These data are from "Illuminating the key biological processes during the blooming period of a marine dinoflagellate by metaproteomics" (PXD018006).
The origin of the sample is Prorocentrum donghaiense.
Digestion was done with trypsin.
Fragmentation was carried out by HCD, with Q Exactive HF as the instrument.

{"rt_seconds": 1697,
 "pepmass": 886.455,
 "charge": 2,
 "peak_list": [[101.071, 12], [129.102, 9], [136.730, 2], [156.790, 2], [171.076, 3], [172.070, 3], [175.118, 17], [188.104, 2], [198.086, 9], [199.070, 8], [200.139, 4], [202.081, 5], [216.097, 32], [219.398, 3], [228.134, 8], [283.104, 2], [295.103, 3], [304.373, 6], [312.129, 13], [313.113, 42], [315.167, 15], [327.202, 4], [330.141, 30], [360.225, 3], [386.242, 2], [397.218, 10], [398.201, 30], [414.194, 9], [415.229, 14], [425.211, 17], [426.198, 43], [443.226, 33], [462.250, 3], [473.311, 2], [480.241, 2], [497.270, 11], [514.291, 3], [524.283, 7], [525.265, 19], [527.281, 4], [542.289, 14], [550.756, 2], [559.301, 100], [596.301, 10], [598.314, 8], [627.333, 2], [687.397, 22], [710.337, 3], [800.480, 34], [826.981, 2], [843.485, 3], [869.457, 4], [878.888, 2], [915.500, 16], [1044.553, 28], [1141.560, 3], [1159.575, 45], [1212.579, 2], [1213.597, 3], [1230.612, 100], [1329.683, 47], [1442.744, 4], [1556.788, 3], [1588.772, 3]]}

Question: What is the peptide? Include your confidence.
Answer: QSNLVADEDLKPGMVR (99%)

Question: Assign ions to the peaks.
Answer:
a1: 101.071
y1: 175.118
a2: 188.104
b2-H2O: 198.086
b2-NH3: 199.070
internal-NL-CO: 200.139
internal-SN: 202.081
b2: 216.097
internal-NL: 228.134
b3-H2O: 312.129
b3-NH3: 313.113
internal-SNL: 315.167
internal-NLV: 327.202
b3: 330.141
a4: 415.229
b4-H2O: 425.211
b4-NH3: 426.198
b4: 443.226
y4: 462.250
b5-H2O: 524.283
b5-NH3: 525.265
b5: 542.289
y5: 559.301
b6-NH3: 596.301
y6: 687.397
b7-H2O: 710.337
y7: 800.480
y8: 915.500
y9: 1044.553
y10-H2O: 1141.560
y10: 1159.575
b11: 1213.597
y11: 1230.612
y12: 1329.683
y13: 1442.744
y14: 1556.788

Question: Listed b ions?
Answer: b2, b3, b4, b5 and b11.

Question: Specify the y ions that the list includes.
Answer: y1, y4, y5, y6, y7, y8, y9, y10, y11, y12, y13 and y14.